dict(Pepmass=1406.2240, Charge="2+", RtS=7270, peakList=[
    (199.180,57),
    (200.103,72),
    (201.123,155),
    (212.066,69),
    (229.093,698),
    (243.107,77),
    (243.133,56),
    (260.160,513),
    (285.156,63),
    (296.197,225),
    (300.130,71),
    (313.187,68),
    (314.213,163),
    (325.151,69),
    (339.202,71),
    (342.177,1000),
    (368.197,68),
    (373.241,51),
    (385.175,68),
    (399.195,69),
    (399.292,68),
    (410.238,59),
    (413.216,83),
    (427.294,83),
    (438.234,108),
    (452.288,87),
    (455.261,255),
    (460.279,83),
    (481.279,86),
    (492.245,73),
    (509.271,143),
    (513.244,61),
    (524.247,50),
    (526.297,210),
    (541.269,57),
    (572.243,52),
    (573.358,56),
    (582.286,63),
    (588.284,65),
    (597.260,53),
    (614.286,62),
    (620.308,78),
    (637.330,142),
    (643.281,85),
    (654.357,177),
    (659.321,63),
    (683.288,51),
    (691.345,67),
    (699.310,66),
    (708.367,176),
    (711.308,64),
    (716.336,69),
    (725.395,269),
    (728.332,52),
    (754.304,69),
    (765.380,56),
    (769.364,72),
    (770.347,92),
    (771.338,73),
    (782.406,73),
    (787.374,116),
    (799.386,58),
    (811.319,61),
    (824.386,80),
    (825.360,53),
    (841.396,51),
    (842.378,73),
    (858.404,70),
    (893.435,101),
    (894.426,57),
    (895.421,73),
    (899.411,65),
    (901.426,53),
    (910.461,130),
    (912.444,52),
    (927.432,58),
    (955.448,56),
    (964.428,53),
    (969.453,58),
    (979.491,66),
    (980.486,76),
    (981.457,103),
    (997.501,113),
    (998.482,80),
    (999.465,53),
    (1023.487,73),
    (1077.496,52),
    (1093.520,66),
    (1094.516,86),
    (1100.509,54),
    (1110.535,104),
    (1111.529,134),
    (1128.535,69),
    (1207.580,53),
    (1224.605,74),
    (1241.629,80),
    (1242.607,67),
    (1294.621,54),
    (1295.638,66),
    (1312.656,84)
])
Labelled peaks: 200.103 int. AQ, 201.123 int. LS, 212.066 b(2)-17, 229.093 b(2), 243.107 int. NQ, 243.133 y(2)-17, 260.160 y(2), 285.156 int. QGV, 300.130 int. NQG, 313.187 int. LAQ, 325.151 b(3)-17, 342.177 b(3), 373.241 y(3), 399.195 int. NQGV, 427.294 int. LSLL, 438.234 b(4)-17, 455.261 b(4), 460.279 y(4), 509.271 b(5)-17, 526.297 b(5), 573.358 y(5), 637.330 b(6)-17, 654.357 b(6), 708.367 b(7)-17, 725.395 b(7), 765.380 b(8)-17, 782.406 b(8), 893.435 b(9)-17, 910.461 b(9), 979.491 b(10)-18, 980.486 b(10)-17, 997.501 b(10), 1110.535 b(11)-18, 1111.529 b(11)-17, 1128.535 b(11), 1224.605 b(12)-17, 1241.629 b(12), 1295.638 b(13)-17, 1312.656 b(13)
Likeliest peptide: NNILAQAGQSMLAQANQSNQGVLSLLQ (prob. 99%)
Modifications: none
Elemental formula: C117H199N37O41S
Monoisotopic mass: 2810.4345 Da
Precursor error: -0.4 ppm
Bond coverage: 16 of 26

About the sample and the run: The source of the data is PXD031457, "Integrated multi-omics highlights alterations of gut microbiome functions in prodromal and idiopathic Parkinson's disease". Multi-omics study (metagenomics, metatranscriptomics, metabolomics and metaproteomics) of fecal microbiomes from people with Parkinson's disease, people with idiopathic REM sleep behaviour disorder (a prodrome of Parkinson's disease) and healthy controls. These runs are label-free metaproteomics of stool samples, aimed at functional differences of the gut microbiome between the groups. Conditions of this sample: organism: human gut metagenome; material: feces. Protease for the digest: trypsin. Data acquired on Q Exactive HF.